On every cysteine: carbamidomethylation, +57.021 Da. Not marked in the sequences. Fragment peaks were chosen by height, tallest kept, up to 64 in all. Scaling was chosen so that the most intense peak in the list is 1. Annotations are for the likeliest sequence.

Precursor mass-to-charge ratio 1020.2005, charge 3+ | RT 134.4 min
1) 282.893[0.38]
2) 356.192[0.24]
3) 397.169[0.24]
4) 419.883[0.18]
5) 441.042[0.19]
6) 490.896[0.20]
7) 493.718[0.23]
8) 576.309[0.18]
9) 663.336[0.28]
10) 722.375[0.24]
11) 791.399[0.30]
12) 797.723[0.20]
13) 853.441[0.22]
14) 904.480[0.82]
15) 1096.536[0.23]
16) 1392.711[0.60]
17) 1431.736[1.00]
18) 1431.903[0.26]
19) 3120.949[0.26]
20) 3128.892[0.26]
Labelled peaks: 356.192 b(3), 576.309 y(5), 663.336 y(6), 791.399 y(7), 904.480 y(8), 1431.736 y(13)
Match: LQNLEFAQSLLNQQPDTTIIQSTNVRS (about even, 60%)

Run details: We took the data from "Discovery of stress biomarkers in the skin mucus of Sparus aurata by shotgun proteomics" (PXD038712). Derived from Sparus aurata. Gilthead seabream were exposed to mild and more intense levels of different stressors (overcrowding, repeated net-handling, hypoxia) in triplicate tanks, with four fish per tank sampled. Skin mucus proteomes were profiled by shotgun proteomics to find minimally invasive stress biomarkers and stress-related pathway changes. Conditions of this sample: material: skin mucus; treatment: hypoxia. Protease: trypsin. Mass spectrometer: Q Exactive.